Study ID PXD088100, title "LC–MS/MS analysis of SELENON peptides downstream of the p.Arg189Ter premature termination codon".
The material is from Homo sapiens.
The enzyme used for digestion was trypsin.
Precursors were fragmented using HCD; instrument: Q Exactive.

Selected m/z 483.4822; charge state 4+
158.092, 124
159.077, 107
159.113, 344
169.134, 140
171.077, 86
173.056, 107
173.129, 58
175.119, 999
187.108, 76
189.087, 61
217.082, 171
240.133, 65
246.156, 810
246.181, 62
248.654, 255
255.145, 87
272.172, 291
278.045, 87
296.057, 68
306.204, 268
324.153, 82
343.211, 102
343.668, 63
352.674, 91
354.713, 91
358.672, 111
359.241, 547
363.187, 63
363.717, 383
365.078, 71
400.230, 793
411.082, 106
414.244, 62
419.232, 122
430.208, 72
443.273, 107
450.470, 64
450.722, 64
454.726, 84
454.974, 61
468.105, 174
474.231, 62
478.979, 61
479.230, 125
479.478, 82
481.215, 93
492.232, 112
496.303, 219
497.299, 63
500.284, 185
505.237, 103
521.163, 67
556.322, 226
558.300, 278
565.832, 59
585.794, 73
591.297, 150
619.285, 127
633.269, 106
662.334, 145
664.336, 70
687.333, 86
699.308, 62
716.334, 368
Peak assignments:
y1: 175.119
y2: 246.156
y3: 359.241
y4: 496.303
y4++: 248.654
y5++: 324.153
y8++: 481.215
y16++++: 454.726
b2: 173.056
b4: 430.208
b5: 558.300
b11++: 585.794
y1-NH3: 158.092
b8-H2O++: 419.232
p-H2O++++: 478.979
p-NH3++++: 479.230
int. GTRK: 443.273
y16++++ isotope: 454.974
p-NH3++++ isotope: 479.478
Match: DGTRKPVTDAENC(+47.98)HLAR
Posterior probability: 90%
Precursor mass error: +1.8 ppm | Precursor neutral mass: 1929.900 Da | Residues the ladder does not order: T3-R4, P6-D9, A10-E11